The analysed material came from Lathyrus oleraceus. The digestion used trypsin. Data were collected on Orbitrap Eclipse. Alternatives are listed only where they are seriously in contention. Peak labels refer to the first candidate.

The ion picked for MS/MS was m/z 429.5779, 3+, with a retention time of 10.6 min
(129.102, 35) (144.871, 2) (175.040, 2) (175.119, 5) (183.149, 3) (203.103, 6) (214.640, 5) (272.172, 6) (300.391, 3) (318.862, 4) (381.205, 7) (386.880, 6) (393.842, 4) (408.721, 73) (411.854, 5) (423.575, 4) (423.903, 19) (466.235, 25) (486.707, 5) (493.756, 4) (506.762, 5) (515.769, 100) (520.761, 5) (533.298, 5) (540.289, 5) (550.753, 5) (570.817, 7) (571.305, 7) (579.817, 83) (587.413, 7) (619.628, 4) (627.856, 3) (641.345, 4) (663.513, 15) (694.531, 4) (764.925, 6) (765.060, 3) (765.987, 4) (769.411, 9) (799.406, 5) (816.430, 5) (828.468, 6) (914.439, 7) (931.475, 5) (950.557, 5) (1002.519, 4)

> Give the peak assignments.
175.119 = y1+ +R | 272.172 = y2+ +P | 214.640 = y3++ +R | 816.430 = y7+ | 408.721 = y7++ | 466.235 = y8++ +D | 515.769 = y9++ +V | 579.817 = y10++ +K | 386.880 = y10+++ | 129.102 = b2++ +KK | 540.289 = y4-NH3+ | 641.345 = y5-NH3+ | 799.406 = y7-NH3+ | 914.439 = y8-NH3+ | 506.762 = y9-H2O++ | 570.817 = y10-H2O++ | 571.305 = y10-NH3++ | 423.575 = p-H2O+++ | 423.903 = p-NH3+++ | 203.103 = internal-TT

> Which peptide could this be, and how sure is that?
* KKVDGTTERPR: 99%